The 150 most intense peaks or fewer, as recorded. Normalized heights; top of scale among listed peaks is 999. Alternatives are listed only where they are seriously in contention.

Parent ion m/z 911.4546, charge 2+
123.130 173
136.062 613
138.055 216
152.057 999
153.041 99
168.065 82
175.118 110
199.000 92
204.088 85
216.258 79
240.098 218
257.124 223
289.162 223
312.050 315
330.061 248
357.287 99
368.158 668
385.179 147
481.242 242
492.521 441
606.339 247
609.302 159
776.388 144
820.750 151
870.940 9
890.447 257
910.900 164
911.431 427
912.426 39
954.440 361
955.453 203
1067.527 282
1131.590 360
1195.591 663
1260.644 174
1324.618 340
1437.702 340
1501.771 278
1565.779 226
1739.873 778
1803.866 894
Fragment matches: 175.12 y1, 240.10 b2-NH3, 257.12 b2, 289.16 y2, 368.16 b3-NH3, 385.18 b3, 481.24 b4-NH3, 606.34 y5, 609.30 b5-H2O, 890.45 y8-CH4SO, 954.44 y8, 1067.53 y9, 1131.59 y10-CH4SO, 1195.59 y10, 1324.62 y11, 1437.70 y12, 1501.77 y13-CH4SO, 1565.78 y13
Proposed peptides:
- QQQLEQLNSM[Oxidation]GFINR | 99%
PTMs: oxidation on M10; Elemental formula: C76H124N24O26S; Mass error: +5.9 ppm; Share of listed intensity explained: 45%; Backbone bonds with an ion: 9 of 14; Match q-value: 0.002; From protein: Ubiquilin-4 (UBQLN4, Q9NRR5); Residues: 560-574; Observed mass: 1820.895 Da

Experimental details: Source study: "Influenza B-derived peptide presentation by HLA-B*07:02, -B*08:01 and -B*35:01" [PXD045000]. The sample material stems from Homo sapiens. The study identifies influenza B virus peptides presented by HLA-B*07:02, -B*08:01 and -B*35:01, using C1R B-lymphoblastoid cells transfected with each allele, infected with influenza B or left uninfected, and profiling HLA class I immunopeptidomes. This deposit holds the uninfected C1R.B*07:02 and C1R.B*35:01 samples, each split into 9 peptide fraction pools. Conditions of this sample: strain: C1R.B*35:01; material: B-lymphoblastoid cells; genotype: transfected with HLA-B*35:01; treatment: uninfected; extract: HLA class I peptides immunopurified with W6/32 antibody; fraction: pool 2. Note that the peptides were measured with no protease digestion. For these measurements the instrument was Q Exactive.